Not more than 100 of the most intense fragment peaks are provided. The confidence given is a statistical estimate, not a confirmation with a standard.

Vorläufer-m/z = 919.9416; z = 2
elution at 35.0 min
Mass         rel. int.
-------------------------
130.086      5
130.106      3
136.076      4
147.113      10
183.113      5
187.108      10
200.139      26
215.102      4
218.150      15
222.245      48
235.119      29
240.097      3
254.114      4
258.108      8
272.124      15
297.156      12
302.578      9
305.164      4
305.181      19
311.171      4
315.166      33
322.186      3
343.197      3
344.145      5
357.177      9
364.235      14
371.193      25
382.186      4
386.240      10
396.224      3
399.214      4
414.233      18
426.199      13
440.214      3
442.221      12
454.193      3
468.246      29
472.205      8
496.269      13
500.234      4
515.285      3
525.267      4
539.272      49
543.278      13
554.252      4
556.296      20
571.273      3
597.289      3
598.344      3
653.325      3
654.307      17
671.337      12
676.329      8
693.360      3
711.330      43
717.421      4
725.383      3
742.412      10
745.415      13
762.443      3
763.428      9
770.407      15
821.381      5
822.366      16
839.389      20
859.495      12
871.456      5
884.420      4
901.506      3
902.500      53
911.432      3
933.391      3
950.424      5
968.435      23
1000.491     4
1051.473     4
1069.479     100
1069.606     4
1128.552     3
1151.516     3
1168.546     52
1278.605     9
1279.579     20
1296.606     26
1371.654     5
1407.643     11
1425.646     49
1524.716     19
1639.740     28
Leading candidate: AKDVEQVTEQGGEYSAK (confidence 99%)
Modifications: none
Mass error: -0.4 ppm
Species: Cajanus cajan
Precursor neutral mass: 1837.869 Da
Explained peaks:
y10: 1069.479
y11: 1168.546
y13: 1425.646
y7: 711.330
b3: 315.166
y4: 468.246
y15: 1639.740
y12: 1296.606
b2: 200.139
y9: 968.435
y8: 839.389
y12-NH3: 1279.579
y3: 305.181
y14: 1524.716
b4: 414.233
y6: 654.307
y8-NH3: 822.366
y2: 218.150
b7: 770.407
b5: 543.278
b6: 671.337
b3-H2O: 297.156
y13-H2O: 1407.643
y1: 147.113
internal-DV-CO: 187.108
a7: 742.412
a4: 386.240
y12-H2O: 1278.605
internal-VEQ: 357.177
internal-EQ: 258.108
internal-DVEQ: 472.205
y1-NH3: 130.086
internal-DVE: 344.145
y8-H2O: 821.381
b8: 871.456
y9-H2O: 950.424
b2-NH3: 183.113
b13: 1371.654
y10-H2O: 1051.473
Y immonium: 136.076
b5-H2O: 525.267
y16^2: 884.420
internal-DV: 215.102
b9: 1000.491
y11-NH3: 1151.516
internal-EQ-H2O: 240.097
y5: 597.289
internal-KDV: 343.197
b10: 1128.552
b6-H2O: 653.325
precursor-NH3^2: 911.432
a5: 515.285
b4-H2O: 396.224

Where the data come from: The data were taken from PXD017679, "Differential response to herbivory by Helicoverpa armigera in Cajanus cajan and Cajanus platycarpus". Source species: Cajanus cajan. Experimental condition: material: leaf. The enzyme used for digestion was trypsin. These spectra were measured on Q Exactive HF.